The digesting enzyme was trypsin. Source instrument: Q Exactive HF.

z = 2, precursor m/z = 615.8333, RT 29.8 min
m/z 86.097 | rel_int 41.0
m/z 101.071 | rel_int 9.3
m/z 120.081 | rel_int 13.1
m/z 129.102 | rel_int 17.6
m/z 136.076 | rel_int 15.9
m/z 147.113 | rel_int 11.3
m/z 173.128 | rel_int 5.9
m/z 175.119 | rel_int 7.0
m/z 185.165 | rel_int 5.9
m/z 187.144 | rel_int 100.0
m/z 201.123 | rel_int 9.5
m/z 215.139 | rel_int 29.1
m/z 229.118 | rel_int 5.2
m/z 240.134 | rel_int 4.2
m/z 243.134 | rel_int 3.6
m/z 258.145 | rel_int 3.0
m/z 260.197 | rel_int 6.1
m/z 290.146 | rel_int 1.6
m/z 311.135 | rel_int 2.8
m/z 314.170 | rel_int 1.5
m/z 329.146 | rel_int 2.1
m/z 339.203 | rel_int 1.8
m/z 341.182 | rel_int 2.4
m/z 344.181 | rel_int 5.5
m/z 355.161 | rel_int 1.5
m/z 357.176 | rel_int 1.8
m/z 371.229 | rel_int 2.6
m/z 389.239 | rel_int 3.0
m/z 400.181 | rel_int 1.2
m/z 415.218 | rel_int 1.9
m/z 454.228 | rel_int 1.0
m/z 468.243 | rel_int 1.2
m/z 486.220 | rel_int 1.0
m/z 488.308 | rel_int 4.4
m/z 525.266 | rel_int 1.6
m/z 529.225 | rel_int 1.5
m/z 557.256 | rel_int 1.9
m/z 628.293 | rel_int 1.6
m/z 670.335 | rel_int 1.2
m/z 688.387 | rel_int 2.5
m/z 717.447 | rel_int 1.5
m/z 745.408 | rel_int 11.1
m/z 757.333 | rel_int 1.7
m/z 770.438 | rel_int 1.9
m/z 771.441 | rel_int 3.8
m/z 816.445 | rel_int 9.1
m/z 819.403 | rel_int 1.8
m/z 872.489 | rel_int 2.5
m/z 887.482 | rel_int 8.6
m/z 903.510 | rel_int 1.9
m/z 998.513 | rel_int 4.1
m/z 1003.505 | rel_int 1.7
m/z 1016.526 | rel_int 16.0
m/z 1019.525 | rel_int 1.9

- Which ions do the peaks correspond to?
  147.113 -> y1, 260.197 -> y2, 389.239 -> y3, 488.308 -> y4, 688.387 -> y6, 745.408 -> y7, 816.445 -> y8, 887.482 -> y9, 1016.526 -> y10, 215.139 -> b2, 344.181 -> b3, 415.218 -> b4, 129.102 -> y1-H2O, 371.229 -> y3-H2O, 998.513 -> y10-H2O, 468.243 -> b5-H2O, 525.266 -> b6-H2O, 187.144 -> a2, 201.123 -> internal-EV-CO, 229.118 -> internal-EV, 243.134 -> internal-IE, 314.170 -> internal-IEA, 329.146 -> internal-EAAG, 357.176 -> internal-GAEV, 86.097 -> imm. L/I

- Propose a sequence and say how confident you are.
  TIEAAGAEVELK (very high)

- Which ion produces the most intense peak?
  That's a2 at m/z 187.144, in other words the first 2 residues (TI), charge 1+, minus CO.

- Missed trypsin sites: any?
  Count: 0.

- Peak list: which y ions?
  y1, y2, y3, y4, y6, y7, y8, y9 and y10.